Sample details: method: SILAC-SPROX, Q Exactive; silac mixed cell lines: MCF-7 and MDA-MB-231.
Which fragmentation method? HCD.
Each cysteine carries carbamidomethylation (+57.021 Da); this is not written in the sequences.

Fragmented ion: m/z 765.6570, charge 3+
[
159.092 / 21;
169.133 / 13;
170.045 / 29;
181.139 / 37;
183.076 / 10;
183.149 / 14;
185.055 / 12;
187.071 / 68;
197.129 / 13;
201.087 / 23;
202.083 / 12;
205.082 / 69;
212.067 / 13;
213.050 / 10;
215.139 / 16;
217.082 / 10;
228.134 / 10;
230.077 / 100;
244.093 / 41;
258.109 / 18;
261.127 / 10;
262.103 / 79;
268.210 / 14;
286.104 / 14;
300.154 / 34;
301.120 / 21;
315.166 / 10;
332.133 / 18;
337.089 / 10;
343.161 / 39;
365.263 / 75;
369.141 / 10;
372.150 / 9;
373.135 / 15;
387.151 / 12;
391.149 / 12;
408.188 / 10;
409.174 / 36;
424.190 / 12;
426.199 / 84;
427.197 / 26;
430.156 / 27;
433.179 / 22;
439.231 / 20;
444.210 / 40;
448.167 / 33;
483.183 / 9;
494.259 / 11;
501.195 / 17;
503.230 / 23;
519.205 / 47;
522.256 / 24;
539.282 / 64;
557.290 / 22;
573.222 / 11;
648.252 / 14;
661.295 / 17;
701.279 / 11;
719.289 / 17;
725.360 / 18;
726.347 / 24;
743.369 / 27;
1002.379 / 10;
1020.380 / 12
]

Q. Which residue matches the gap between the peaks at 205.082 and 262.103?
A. The distance between the peaks is 57.021, which fits the residue mass of glycine (G), 57.021.

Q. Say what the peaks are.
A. immonium W at 159.092; EA-H2O internal at 183.076; y2-H2O at 187.071; LT-H2O internal at 197.129; EA internal at 201.087; a2 at 202.083; y2 at 205.082; b2-H2O at 212.067; b2-NH3 at 213.050; LT internal at 215.139; DT internal at 217.082; NL internal at 228.134; b2 at 230.077; y3-H2O at 244.093; EAG internal at 258.109; y3 at 262.103; a3 at 315.166; b3 at 343.161; y4-H2O at 373.135; EAGE internal at 387.151; y4 at 391.149; b4-H2O at 426.199; y5-H2O at 430.156; b4 at 444.210; y5 at 448.167; y6-H2O at 501.195; y6 at 519.205; b5-H2O at 539.282; b5 at 557.290; y7 at 648.252; y8-H2O at 701.279; y8 at 719.289; b6-H2O at 725.360; b6-NH3 at 726.347; b6 at 743.369; y11-H2O at 1002.379; y11 at 1020.380

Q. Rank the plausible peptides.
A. DNLTLWTSDTQGDEAEAGEGGE
Posterior probability: 0.99

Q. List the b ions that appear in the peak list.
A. b2, b3, b4, b5 and b6.

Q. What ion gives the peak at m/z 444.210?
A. m/z 444.210 is labelled b4, which refers to the first 4 residues (DNLT), charge 1+.

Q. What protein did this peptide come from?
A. 14-3-3 protein zeta/delta (YWHAZ, P63104), residues 223 to 244.